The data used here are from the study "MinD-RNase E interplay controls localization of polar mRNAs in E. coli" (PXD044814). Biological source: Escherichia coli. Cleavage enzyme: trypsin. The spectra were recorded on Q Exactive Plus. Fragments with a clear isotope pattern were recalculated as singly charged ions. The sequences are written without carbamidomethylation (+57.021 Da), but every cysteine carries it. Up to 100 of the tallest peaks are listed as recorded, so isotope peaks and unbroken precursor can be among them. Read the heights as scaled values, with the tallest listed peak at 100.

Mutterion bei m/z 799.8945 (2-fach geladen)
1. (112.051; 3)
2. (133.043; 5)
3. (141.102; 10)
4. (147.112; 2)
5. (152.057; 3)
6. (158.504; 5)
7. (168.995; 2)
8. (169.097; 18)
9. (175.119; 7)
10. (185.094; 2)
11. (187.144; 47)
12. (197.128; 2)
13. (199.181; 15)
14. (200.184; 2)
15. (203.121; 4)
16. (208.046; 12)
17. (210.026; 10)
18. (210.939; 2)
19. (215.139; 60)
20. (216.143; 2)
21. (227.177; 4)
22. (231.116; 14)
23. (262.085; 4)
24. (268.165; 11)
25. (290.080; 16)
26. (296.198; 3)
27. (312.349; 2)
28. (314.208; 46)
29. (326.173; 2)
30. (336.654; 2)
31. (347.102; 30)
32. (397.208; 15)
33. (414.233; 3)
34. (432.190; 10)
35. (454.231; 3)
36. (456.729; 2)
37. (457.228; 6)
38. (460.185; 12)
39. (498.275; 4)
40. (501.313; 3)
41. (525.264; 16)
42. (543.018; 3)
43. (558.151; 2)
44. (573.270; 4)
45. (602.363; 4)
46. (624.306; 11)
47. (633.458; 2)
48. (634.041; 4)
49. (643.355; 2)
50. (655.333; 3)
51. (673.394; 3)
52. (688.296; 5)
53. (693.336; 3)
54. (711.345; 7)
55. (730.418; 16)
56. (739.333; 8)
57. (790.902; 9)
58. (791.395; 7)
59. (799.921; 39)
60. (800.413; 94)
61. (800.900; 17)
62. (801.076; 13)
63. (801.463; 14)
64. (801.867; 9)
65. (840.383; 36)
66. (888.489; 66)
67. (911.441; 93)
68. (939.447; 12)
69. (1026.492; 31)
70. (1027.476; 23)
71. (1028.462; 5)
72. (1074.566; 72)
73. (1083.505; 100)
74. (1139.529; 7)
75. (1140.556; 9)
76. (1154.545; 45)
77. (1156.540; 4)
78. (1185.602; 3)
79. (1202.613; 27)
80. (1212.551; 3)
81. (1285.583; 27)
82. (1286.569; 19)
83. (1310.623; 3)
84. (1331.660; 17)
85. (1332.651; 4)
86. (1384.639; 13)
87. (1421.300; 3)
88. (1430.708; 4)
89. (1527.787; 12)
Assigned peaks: 175.119 y1, 187.144 a2, 197.128 b2-18, 203.121 int(VM-28), 215.139 b2, 216.143 b2 isotope, 231.116 int(VM), 296.198 b3-18, 314.208 b3, 498.275 b5-18, 624.306 y5, 739.333 y6, 790.902 p-18^2+, 840.383 y7, 939.447 y8, 1026.492 y9, 1083.505 y10, 1154.545 y11, 1285.583 y12, 1384.639 y13
ID: TIVMAGSVTDNFSTR
Assignment confidence: confident
Modified residues: none
Precursor error: -1.6 ppm
Share of listed intensity explained: 36%